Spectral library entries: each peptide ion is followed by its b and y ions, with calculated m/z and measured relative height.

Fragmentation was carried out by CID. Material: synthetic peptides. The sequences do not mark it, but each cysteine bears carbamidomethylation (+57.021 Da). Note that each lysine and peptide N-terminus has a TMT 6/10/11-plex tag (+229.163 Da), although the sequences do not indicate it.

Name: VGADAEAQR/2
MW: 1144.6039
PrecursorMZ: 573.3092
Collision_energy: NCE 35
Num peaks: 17
175.119 16 y1
252.132 3 y4++
287.651 1 y5++
303.178 3 y2
329.239 36 b1
374.215 94 y3
386.260 20 b2
457.297 35 b3
503.257 5 y4
574.294 3 y5
643.361 27 b5
689.321 9 y6
760.358 7 y7
772.404 100 b6
817.380 67 y8
843.441 32 b7
971.500 32 b8

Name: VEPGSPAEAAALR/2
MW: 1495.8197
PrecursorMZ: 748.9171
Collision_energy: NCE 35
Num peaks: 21
329.239 17 b1
359.240 1 y3
430.277 11 y4
458.281 53 b2
501.314 17 y5
555.334 2 b3
584.801 2 y12++
612.355 3 b4
630.357 3 y6
699.387 10 b5
798.447 14 y8
867.477 4 b7
885.479 2 y9
942.500 5 y10
996.520 15 b8
1039.553 100 y11
1067.557 4 b9
1138.594 6 b10
1168.596 24 y12
1209.631 6 b11
1322.715 9 b12

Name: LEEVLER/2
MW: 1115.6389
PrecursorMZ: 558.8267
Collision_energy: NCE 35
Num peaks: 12
175.119 33 y1
304.162 4 y2
343.254 19 b1
417.246 5 y3
472.297 37 b2
516.314 60 y4
601.339 70 b3
645.357 32 y5
700.408 70 b4
774.399 33 y6
813.492 63 b5
942.535 100 b6

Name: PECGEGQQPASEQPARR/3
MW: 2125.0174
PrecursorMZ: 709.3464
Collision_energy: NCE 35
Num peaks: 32
250.159 3 y4++
314.188 11 y5++
378.709 2 y6++
402.257 3 y3
422.225 6 y7++
456.266 22 b2
457.744 6 y8++
499.310 6 y4
506.270 18 y9++
570.299 5 y10++
616.296 16 b3
627.369 6 y5
634.329 3 y11++
662.839 100 y12++
673.318 33 b4
727.361 2 y13++
756.411 9 y6
802.360 63 b5
835.887 38 y15++
843.443 3 y7
859.382 12 b6
900.408 2 y16++
914.480 2 y8
976.460 51 b16++
987.440 35 b7
1011.533 10 y9
1115.499 35 b8
1283.589 3 b10
1324.672 1 y12
1370.621 1 b11
1499.663 9 b12
1627.722 4 b13

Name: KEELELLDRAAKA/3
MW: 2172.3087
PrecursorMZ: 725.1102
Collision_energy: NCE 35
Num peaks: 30
373.248 100 y5++
430.761 3 y6++
447.313 11 y2
479.802 12 b4++
487.303 6 y7++
518.350 17 y3
543.845 61 y8++
544.324 78 b5++
587.428 8 b1
589.387 39 y4
600.866 19 b6++
608.367 33 y9++
657.408 16 b7++
664.909 2 y10++
714.921 6 b8++
729.430 3 y11++
745.488 19 y5
792.972 16 b9++
793.951 17 y12++
828.490 6 b10++
860.515 3 y6
864.009 5 b11++
958.597 28 b4
973.599 17 y7
1086.683 8 y8
1087.640 36 b5
1200.724 6 b6
1215.726 3 y9
1313.808 3 b7
1428.835 42 b8

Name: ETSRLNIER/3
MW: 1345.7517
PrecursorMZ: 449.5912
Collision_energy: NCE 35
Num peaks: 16
175.119 25 y1
304.162 8 y2
322.690 1 y5++
352.200 18 b4++
359.213 13 b1
400.741 6 y6++
408.742 4 b5++
417.246 23 y3
460.260 7 b2
465.764 17 b6++
494.780 27 y8++
522.306 24 b7++
531.289 20 y4
547.292 7 b3
586.827 100 b8++
644.373 19 y5